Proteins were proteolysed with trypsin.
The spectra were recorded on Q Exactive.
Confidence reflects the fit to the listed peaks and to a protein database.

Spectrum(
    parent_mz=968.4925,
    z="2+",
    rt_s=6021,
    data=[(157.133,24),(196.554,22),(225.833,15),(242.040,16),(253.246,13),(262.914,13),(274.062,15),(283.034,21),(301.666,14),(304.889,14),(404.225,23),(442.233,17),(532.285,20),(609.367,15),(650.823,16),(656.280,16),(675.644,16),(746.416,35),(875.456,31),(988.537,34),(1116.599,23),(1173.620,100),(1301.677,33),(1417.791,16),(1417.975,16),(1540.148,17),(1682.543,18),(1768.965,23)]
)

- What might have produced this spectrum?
  ALTDSFQGQIETLQTQR
Confidence: 0.99
Lower-ranked matches: none found

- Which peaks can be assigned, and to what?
  m/z 157.133: a(2)
m/z 404.225: y(3)
m/z 532.285: y(4)
m/z 746.416: y(6)
m/z 875.456: y(7)
m/z 988.537: y(8)
m/z 1116.599: y(9)
m/z 1173.620: y(10)
m/z 1301.677: y(11)